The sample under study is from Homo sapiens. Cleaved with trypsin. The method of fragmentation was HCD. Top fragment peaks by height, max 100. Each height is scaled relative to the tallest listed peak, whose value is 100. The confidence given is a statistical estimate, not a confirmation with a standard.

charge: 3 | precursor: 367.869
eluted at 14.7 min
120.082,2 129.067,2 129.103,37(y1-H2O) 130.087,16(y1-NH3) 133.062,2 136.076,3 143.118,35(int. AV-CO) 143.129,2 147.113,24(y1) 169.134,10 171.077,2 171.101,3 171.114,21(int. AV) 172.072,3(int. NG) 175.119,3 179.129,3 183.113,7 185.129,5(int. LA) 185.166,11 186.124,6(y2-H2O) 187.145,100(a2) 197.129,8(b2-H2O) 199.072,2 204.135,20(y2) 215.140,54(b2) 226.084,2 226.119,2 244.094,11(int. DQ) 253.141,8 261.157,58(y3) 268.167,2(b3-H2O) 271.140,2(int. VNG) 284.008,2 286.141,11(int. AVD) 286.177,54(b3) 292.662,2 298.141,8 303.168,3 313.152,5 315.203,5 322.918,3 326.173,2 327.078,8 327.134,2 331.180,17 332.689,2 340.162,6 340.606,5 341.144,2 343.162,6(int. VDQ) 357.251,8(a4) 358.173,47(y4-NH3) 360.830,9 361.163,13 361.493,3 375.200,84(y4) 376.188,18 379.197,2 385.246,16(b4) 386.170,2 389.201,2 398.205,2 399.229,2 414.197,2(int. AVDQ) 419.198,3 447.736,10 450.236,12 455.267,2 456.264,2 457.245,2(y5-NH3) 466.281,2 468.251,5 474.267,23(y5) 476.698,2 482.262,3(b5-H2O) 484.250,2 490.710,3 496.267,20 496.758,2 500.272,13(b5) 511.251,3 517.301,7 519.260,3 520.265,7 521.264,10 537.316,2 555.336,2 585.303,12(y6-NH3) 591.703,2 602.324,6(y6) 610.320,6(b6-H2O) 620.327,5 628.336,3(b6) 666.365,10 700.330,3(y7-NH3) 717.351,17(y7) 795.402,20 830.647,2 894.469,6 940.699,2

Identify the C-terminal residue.
It is lysine (K).

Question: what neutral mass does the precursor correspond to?
It comes to 1100.585 Da, via (m/z − 1.00728) × 3.

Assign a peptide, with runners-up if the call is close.
TLAVDQVNGGK
How sure: high, 99%

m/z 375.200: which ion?
Ion: y4. m/z: 375.200. Corresponds to the last 4 residues (NGGK), charge 1+.

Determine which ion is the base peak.
Assignment for m/z 187.145: a2, i.e. the first 2 residues (TL), charge 1+, minus CO.

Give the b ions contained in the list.
b2, b3, b4, b5 and b6.